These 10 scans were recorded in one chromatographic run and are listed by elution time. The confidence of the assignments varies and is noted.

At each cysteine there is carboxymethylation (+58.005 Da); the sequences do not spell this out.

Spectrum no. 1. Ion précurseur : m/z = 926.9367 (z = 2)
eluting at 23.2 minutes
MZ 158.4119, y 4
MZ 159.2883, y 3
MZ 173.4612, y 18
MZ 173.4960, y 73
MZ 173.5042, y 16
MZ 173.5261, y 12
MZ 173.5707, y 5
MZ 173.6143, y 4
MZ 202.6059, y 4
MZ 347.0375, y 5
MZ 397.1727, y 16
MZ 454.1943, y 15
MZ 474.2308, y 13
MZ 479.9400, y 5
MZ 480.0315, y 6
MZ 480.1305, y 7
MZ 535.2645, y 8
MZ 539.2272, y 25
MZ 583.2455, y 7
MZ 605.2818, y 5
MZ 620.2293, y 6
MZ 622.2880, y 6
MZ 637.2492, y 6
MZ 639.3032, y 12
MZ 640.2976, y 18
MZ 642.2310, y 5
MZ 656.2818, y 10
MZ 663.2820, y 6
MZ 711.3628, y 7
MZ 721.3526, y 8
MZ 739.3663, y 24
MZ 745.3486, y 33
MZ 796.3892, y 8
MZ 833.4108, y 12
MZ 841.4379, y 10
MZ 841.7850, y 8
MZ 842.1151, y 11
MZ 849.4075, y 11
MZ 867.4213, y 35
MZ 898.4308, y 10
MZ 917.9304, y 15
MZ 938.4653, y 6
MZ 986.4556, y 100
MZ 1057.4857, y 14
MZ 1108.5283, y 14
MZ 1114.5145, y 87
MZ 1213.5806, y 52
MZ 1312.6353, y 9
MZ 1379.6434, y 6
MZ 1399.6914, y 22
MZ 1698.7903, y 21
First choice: GPP[+15.9949]GESVVGAP[+15.9949]GAP[+15.9949]GTP[+15.9949]GER
Confidence: 0.70
Other contenders: other - 0.30
Observed mass: 1851.859 Da
Peak labels: {"397.1727": "PP[+15.9949]GE internal", "454.1943": "b5", "474.2308": "y4", "622.2880": "b7-H2O", "640.2976": "b7", "721.3526": "b8-H2O", "739.3663": "b8", "745.3486": "y7", "796.3892": "b9", "849.4075": "b10-H2O", "867.4213": "b10", "898.4308": "y19++", "917.9304": "prec-H2O++", "986.4556": "y10", "1057.4857": "y11", "1108.5283": "b13", "1114.5145": "y12", "1213.5806": "y13", "1379.6434": "b16", "1399.6914": "y15", "1698.7903": "y18"}

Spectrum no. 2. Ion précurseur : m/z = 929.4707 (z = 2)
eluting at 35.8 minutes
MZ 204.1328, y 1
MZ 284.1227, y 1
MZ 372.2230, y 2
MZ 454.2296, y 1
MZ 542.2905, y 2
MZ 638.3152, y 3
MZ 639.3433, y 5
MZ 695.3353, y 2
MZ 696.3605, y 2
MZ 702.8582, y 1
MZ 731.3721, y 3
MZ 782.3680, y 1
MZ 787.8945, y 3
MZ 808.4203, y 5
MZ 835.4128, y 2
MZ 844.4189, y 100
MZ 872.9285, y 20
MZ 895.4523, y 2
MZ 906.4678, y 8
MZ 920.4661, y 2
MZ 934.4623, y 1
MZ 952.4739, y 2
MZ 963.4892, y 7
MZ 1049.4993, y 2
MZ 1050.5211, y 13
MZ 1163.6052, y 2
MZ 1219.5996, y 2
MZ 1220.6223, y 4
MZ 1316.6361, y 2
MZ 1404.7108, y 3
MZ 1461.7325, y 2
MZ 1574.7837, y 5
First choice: IGP[+15.9949]P[+15.9949]GPSGISGPP[+15.9949]GPP[+15.9949]GPAGK
Confidence: 0.70
Other contenders: other - 0.30
Observed mass: 1856.927 Da
Peak labels: {"204.1328": "y2", "284.1227": "GP[+15.9949]P[+15.9949] internal", "372.2230": "y4", "454.2296": "b5", "542.2905": "y6", "638.3152": "b7", "639.3433": "y7", "695.3353": "b8", "696.3605": "y8", "702.8582": "y16++", "731.3721": "y17++", "787.8945": "y18++", "808.4203": "b9", "835.4128": "y19-H2O++", "844.4189": "y19++", "872.9285": "y20++", "895.4523": "b10", "906.4678": "y10", "920.4661": "prec-H2O++", "934.4623": "b11-H2O", "952.4739": "b11", "963.4892": "y11", "1050.5211": "y12", "1163.6052": "y13", "1219.5996": "b14", "1220.6223": "y14", "1316.6361": "b15", "1404.7108": "y16", "1461.7325": "y17", "1574.7837": "y18"}

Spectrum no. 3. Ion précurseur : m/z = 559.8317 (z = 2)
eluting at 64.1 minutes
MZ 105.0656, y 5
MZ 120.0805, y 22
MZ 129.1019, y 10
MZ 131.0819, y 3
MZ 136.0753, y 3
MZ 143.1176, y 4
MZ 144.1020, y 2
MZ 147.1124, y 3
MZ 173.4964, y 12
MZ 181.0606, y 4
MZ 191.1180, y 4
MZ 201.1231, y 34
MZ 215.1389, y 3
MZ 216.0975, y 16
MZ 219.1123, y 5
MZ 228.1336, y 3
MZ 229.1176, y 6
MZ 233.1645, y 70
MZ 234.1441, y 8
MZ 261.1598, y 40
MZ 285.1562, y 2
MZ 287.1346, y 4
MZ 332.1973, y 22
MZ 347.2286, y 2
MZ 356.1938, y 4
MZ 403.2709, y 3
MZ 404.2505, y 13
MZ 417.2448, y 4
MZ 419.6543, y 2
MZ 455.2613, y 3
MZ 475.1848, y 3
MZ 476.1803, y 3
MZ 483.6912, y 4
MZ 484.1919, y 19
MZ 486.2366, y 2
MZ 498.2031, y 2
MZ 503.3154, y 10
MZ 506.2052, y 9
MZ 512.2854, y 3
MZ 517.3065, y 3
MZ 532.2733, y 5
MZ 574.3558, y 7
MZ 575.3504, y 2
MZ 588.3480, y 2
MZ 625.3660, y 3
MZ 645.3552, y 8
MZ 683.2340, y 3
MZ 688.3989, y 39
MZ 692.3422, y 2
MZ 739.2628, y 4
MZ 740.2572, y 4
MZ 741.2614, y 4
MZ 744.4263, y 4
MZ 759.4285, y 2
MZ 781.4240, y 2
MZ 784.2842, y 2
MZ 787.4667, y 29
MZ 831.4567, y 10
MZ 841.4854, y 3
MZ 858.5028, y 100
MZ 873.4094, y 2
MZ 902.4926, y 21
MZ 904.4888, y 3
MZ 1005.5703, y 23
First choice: IFAVNAVGISK
Confidence: 0.90
Modifications: none | Observed mass: 1117.649 Da
Peak labels: {"120.0805": "imm(F)", "129.1019": "y1-H2O", "147.1124": "y1", "191.1180": "FA-CO internal", "201.1231": "IS internal", "219.1123": "FA internal", "228.1336": "AVG internal", "233.1645": "a2", "234.1441": "y2", "261.1598": "b2", "285.1562": "AVN internal", "332.1973": "b3", "347.2286": "y3", "356.1938": "AVNA internal", "404.2505": "y4", "503.3154": "y5", "574.3558": "y6", "688.3989": "y7", "787.4667": "y8", "858.5028": "y9", "1005.5703": "y10"}

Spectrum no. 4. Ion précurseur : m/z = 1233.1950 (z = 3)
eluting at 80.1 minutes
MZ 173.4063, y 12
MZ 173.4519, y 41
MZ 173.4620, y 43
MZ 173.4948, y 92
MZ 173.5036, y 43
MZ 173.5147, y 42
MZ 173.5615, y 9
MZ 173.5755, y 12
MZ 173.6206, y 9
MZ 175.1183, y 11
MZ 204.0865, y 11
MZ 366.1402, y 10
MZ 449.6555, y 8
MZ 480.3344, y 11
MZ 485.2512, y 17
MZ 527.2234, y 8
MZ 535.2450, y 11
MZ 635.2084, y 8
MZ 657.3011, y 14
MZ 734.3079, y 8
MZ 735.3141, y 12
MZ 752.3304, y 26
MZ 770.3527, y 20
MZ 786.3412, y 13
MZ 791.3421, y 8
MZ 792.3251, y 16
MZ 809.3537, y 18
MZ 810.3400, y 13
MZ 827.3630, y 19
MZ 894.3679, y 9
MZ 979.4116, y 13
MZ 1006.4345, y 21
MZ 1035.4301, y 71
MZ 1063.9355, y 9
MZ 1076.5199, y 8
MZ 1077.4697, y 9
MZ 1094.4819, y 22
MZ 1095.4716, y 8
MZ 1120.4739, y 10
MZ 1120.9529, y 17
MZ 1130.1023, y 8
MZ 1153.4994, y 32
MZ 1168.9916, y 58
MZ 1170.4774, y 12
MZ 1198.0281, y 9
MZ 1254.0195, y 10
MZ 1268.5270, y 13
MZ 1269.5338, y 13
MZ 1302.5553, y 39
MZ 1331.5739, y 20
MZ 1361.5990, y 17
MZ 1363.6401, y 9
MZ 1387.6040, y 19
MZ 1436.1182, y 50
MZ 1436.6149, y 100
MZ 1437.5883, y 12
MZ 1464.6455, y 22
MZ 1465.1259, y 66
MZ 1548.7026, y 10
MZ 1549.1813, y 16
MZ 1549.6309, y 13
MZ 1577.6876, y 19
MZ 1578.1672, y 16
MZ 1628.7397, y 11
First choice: GSQGSQGPAGPP[+15.9949]GPP[+15.9949]GPP[+15.9949]GP[+15.9949]P[+15.9949]GPSGGGYDFGYEGDFYR
Confidence: 0.20
Other contenders: GSQGSQGPAGPP[+15.9949]GPP[+15.9949]GPP[+15.9949]GPP[+15.9949]GP[+15.9949]SGGGYDFGYEGDFYR - 0.20; other - 0.60
The peaks do not settle the modification site.
Observed mass: 3696.563 Da
Peak labels, assuming the first: {"175.1183": "y1", "485.2512": "y3", "527.2234": "b6-H2O", "657.3011": "y5", "752.3304": "b9-H2O", "770.3527": "b9", "786.3412": "y6", "809.3537": "b10-H2O", "810.3400": "b10-NH3", "827.3630": "b10", "1006.4345": "y8", "1035.4301": "y19++", "1063.9355": "y20++", "1077.4697": "b13-NH3", "1094.4819": "b13", "1120.4739": "y21++", "1153.4994": "y9", "1168.9916": "y22++", "1254.0195": "y24++", "1268.5270": "y10", "1269.5338": "y10 13C", "1302.5553": "y25++", "1361.5990": "b16", "1387.6040": "y27++", "1436.1182": "y28++", "1436.6149": "y28++ 13C", "1464.6455": "y29++", "1628.7397": "b19"}

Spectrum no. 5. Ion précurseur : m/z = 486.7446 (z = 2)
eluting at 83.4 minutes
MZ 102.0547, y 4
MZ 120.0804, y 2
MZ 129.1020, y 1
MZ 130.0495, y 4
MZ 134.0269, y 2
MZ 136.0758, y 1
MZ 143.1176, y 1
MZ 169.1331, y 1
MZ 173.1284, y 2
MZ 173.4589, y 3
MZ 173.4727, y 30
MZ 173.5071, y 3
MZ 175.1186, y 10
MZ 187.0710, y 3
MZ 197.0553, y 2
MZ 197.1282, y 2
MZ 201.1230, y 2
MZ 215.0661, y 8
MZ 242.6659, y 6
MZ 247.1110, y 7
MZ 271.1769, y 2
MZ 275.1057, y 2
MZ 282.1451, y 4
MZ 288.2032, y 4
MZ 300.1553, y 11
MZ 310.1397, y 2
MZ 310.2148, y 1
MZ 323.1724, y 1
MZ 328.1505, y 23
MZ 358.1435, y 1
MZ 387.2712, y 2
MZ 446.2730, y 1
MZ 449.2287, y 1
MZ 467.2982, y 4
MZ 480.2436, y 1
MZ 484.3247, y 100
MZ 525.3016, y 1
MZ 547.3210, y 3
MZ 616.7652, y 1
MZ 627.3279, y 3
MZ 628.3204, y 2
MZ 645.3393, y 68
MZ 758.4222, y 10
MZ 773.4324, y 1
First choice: [+27.9949]-GELCPVLR
Confidence: 0.85
Other contenders: other - 0.15
Modifications: formylation on the N-terminus | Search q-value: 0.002 | Observed mass: 971.475 Da
Peak labels: {"102.0547": "imm(E)", "169.1331": "PV-CO internal", "175.1186": "y1", "187.0710": "a2", "197.0553": "b2-H2O", "197.1282": "PV internal", "215.0661": "b2", "242.6659": "y4++", "247.1110": "LC-CO internal", "271.1769": "y2-NH3", "275.1057": "LC internal", "288.2032": "y2", "300.1553": "a3", "310.1397": "b3-H2O", "310.2148": "PVL internal", "323.1724": "y5++", "328.1505": "b3", "358.1435": "CPV internal", "387.2712": "y3", "467.2982": "y4-NH3", "484.3247": "y4", "645.3393": "y5", "758.4222": "y6"}

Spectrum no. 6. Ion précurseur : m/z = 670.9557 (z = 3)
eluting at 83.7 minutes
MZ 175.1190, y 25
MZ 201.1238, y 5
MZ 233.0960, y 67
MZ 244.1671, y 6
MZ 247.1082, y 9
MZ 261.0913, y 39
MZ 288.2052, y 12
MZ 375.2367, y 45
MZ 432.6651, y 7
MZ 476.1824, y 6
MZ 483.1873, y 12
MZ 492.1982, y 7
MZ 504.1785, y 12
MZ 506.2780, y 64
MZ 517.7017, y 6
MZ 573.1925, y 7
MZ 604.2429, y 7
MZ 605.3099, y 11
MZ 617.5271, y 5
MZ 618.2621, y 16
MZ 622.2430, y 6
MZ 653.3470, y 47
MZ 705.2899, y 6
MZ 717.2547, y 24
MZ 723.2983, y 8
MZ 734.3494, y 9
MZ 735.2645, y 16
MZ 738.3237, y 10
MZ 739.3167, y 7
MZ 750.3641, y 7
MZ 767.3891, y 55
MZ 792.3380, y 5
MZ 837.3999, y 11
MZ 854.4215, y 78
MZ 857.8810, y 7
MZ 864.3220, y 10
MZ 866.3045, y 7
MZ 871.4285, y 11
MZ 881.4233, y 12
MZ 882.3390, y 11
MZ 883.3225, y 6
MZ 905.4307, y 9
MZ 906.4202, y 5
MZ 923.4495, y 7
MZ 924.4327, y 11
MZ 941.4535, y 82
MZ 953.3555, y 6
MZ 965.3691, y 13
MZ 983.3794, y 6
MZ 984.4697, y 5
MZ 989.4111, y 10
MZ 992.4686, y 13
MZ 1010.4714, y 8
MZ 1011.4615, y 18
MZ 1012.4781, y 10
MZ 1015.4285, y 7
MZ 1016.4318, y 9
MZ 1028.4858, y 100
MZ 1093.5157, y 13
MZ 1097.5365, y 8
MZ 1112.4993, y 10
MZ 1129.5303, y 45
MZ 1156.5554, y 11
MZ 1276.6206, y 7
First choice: VCN[+0.9840]GASGSFTSSSNFMSIR
Confidence: 0.95
Modifications: deamidation on N3 | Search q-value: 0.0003 | Observed mass: 2009.845 Da
Peak labels: {"175.1190": "y1", "201.1238": "SI internal", "233.0960": "a2", "261.0913": "b2", "288.2052": "y2", "375.2367": "y3", "476.1824": "a5", "504.1785": "b5", "506.2780": "y4", "653.3470": "y5", "717.2547": "b8-H2O", "735.2645": "b8", "750.3641": "y6-NH3", "767.3891": "y6", "837.3999": "y7-NH3", "854.4215": "y7", "864.3220": "b9-H2O", "882.3390": "b9", "923.4495": "y8-H2O", "924.4327": "y8-NH3", "941.4535": "y8", "965.3691": "b10-H2O", "983.3794": "b10", "1010.4714": "y9-H2O", "1011.4615": "y9-NH3", "1028.4858": "y9", "1112.4993": "y10-NH3", "1129.5303": "y10"}

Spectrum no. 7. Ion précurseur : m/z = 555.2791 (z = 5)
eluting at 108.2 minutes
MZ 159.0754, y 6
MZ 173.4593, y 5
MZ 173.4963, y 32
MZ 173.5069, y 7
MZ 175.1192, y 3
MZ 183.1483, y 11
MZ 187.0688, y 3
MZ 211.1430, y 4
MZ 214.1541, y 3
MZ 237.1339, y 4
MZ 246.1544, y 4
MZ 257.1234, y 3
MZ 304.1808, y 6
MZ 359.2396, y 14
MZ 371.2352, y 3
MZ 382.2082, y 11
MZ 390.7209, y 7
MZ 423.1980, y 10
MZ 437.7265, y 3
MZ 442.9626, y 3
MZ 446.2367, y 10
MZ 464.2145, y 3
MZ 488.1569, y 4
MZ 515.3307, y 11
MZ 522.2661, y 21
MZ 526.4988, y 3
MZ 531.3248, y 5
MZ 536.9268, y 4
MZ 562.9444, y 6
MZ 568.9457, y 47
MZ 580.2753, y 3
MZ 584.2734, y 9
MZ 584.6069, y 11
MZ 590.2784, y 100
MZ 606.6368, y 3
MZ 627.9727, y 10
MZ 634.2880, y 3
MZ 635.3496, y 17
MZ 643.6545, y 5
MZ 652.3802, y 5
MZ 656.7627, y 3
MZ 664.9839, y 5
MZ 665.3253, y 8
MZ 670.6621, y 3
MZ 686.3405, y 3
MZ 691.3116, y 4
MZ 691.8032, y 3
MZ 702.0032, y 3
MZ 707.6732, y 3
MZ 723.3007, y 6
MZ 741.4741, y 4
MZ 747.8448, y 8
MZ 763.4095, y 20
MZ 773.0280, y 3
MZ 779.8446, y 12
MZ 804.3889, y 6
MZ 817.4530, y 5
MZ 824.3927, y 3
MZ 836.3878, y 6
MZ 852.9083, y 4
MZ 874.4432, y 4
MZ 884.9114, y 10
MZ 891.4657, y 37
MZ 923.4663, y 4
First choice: DAVHVLQQLPLLDAM[+15.9949]QESSQGVLAR with a calcium ion in place of two protons (+37.947 Da) (unlocalised)
Confidence: 0.90
Observed mass: 2771.359 Da
Peak labels: {"159.0754": "a2", "175.1192": "y1", "187.0688": "b2", "246.1544": "y2", "359.2396": "y3", "382.2082": "b7++", "423.1980": "b4", "437.7265": "b8-NH3++", "446.2367": "b8++", "515.3307": "y5", "522.2661": "b5", "635.3496": "b6", "723.3007": "y13++", "747.8448": "y14-CH4SO++", "763.4095": "b7", "779.8446": "y14++", "804.3889": "y15-CH4SO++", "817.4530": "y8", "836.3878": "y15++", "852.9083": "y16-CH4SO++", "874.4432": "b8-NH3", "884.9114": "y16++", "891.4657": "b8"}

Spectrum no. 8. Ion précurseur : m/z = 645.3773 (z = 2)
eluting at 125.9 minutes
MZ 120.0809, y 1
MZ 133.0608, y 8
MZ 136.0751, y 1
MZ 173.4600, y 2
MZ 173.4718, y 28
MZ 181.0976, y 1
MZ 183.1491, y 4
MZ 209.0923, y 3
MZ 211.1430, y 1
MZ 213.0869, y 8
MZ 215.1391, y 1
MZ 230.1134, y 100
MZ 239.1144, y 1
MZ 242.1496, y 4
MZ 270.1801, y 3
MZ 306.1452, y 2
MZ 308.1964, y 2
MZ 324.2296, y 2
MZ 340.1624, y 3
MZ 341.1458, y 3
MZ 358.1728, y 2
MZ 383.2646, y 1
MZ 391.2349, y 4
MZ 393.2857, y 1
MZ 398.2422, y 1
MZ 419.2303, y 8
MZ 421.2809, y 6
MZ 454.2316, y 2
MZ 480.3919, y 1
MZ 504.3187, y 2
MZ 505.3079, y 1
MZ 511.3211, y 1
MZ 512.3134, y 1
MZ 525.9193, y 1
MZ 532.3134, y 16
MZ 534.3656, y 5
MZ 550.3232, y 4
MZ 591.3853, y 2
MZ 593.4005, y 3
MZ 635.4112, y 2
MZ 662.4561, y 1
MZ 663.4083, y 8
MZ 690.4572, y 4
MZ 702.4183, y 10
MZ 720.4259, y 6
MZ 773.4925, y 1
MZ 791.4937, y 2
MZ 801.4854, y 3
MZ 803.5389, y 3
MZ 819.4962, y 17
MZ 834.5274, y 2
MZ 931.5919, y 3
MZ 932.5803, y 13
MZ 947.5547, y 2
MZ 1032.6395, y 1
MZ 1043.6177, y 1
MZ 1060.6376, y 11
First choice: EPPLLLGVLQPN
Confidence: 0.99
Modifications: none | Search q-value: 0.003 | Observed mass: 1288.740 Da | Termini: one end was not made by the enzyme
Peak labels: {"133.0608": "y1", "183.1491": "PL-CO internal", "209.0923": "b2-H2O", "211.1430": "PL internal", "213.0869": "y2-NH3", "230.1134": "y2", "242.1496": "LQ internal", "270.1801": "LGV internal", "306.1452": "b3-H2O", "308.1964": "PPL internal", "324.2296": "PLL internal", "340.1624": "y3-H2O", "341.1458": "y3-NH3", "358.1728": "y3", "383.2646": "LLGV internal", "398.2422": "GVLQ internal", "419.2303": "b4-H2O", "421.2809": "PPLL internal", "454.2316": "y4-NH3", "532.3134": "b5-H2O", "534.3656": "PPLLL internal", "550.3232": "b5", "591.3853": "PPLLLG internal", "593.4005": "PLLLGV internal", "635.4112": "a6", "663.4083": "b6", "702.4183": "b7-H2O", "720.4259": "b7", "801.4854": "b8-H2O", "819.4962": "b8", "932.5803": "b9", "1032.6395": "a10", "1043.6177": "b10-NH3", "1060.6376": "b10"}

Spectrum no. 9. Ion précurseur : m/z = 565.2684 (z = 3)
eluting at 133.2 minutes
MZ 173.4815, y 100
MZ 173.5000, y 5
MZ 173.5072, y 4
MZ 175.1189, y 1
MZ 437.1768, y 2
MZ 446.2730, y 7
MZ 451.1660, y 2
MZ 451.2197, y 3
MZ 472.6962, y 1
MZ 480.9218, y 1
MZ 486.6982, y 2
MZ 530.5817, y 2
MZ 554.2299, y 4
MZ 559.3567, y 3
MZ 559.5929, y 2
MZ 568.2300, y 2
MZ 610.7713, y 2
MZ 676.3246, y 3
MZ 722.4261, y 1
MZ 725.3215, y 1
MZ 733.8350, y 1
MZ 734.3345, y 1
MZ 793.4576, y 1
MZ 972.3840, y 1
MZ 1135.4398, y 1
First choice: NLDPFFEAYISALR plus a calcium ion in place of two protons (+37.947 Da), site not determined
Confidence: 0.90
Observed mass: 1692.783 Da
Peak labels: {"175.1189": "y1", "446.2730": "y4", "451.2197": "y11+++", "559.3567": "y5", "559.5929": "prec-NH3+++", "676.3246": "y11++", "722.4261": "y6", "725.3215": "y12-NH3++", "733.8350": "y12++", "734.3345": "y12++ 13C", "793.4576": "y7", "972.3840": "b8", "1135.4398": "b9"}

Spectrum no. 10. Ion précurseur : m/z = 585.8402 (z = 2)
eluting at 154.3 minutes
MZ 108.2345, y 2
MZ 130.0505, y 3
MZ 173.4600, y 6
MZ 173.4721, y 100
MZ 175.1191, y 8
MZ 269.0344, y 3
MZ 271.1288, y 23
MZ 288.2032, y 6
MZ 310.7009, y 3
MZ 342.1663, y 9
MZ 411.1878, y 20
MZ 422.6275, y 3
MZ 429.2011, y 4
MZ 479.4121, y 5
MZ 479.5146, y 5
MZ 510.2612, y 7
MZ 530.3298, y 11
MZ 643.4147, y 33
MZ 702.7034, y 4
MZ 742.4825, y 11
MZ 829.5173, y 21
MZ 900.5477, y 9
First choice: [+27.9949]-LEASVLELLR
Confidence: 0.90
Modifications: formylation on the N-terminus | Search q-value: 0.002 | Observed mass: 1169.666 Da
Peak labels: {"175.1191": "y1", "271.1288": "b2", "288.2032": "y2", "342.1663": "b3", "411.1878": "b4-H2O", "429.2011": "b4", "510.2612": "b5-H2O", "530.3298": "y4", "643.4147": "y5", "742.4825": "y6", "829.5173": "y7", "900.5477": "y8"}

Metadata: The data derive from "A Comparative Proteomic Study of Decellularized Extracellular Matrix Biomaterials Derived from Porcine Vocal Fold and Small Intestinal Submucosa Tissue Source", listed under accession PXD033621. organism=Sus scrofa. The study compares the proteomes of decellularized extracellular matrix (dECM) biomaterials from two porcine tissue sources. Native vocal fold tissue, vocal fold dECM, and a commercial small intestinal submucosa dECM were each analysed in six runs. Protease for the digest: trypsin. Spectrometer: Orbitrap Fusion.